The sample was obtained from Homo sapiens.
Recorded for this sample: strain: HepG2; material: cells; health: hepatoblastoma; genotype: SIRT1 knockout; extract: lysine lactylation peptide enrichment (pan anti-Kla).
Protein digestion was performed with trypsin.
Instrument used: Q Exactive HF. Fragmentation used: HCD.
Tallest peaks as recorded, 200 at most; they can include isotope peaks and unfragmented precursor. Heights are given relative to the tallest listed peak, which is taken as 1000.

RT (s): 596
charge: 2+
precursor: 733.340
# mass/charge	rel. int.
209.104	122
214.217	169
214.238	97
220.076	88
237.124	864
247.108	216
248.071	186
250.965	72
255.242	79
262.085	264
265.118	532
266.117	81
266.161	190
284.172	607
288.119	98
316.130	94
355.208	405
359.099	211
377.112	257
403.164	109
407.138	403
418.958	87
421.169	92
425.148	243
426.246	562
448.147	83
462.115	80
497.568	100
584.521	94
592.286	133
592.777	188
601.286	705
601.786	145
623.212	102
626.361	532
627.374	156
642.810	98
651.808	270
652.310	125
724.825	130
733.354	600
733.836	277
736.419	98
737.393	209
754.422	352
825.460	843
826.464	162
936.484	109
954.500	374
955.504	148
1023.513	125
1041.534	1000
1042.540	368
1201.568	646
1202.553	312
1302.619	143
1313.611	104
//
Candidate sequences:
1) YTC(cam)SEAQK(lac)AAHK [strong]
PTMs: carbamidomethylation on C3 and lactylation on K8
Calculated mass: 1464.6667 Da
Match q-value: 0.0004
Source protein: Tyrosyl-DNA phosphodiesterase 1 (TDP1, Q9NUW8)
Position in protein: 46-57
Taxon: Homo sapiens
Observed mass: 1464.665 Da
Fragment annotation:
y9 1041.534
a2 237.124
y7 825.460
y10 2+ 601.286
y10 1201.568
y2 284.172
y4 426.246
y5 626.361
b2 265.118
y3 355.208
b3-H2O 407.138
y8 954.500
y9 13C 1042.540
y6 754.422
y11 2+ 651.808
internal TC(cam) 262.085
internal C(cam)SE 377.112
b3 425.148
b2-H2O 247.108
internal C(cam)SE-H2O 359.099
y6-NH3 737.393
y2-H2O 266.161
y10-NH3 2+ 592.777
internal C(cam)S 248.071
y7 13C 826.464
y8 13C 955.504
y10 2+ 13C 601.786
y11 1302.619
y10-H2O 2+ 592.286
precursor-NH3 2+ 724.825
y11 2+ 13C 652.310
y9-H2O 1023.513
internal AH 209.104
y8-H2O 936.484
b5-H2O 623.212
internal SEA 288.119
y11-H2O 2+ 642.810
internal C(cam)S-CO 220.076
internal C(cam)SEA 448.147